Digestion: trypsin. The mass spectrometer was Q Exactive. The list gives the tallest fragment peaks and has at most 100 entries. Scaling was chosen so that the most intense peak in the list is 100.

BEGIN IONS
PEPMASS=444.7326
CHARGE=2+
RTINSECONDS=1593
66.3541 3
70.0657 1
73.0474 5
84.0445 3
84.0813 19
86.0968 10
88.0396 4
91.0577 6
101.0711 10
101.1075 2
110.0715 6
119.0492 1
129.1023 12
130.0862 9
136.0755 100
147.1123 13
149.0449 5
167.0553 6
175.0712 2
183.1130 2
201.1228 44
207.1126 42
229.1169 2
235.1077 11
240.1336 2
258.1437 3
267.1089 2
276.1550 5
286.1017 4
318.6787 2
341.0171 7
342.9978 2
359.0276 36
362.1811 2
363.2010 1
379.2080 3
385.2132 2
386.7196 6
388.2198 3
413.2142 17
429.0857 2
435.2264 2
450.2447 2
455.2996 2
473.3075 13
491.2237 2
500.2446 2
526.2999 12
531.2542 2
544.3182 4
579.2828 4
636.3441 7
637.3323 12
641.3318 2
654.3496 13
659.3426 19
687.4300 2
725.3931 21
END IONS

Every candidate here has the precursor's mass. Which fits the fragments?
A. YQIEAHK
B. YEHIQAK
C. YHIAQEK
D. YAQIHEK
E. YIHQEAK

Choose D, YAQIHEK.

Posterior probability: 99%
Explained peaks: 84.0445 -> imm E-18 | 84.0813 -> imm K-17 | 86.0968 -> imm L/I | 101.0711 -> imm Q | 101.1075 -> imm K | 110.0715 -> imm H | 129.1023 -> y1-18 | 130.0862 -> y1-17 | 136.0755 -> imm Y | 147.1123 -> y1 | 207.1126 -> a2 | 235.1077 -> b2 | 258.1437 -> y2-18 | 267.1089 -> internal HE | 276.1550 -> y2 | 318.6787 -> y5-18^2 | 363.2010 -> y6^2 | 379.2080 -> internal QIH | 413.2142 -> y3 | 450.2447 -> internal AQIH | 526.2999 -> y4 | 636.3441 -> y5-18 | 637.3323 -> y5-17 | 725.3931 -> y6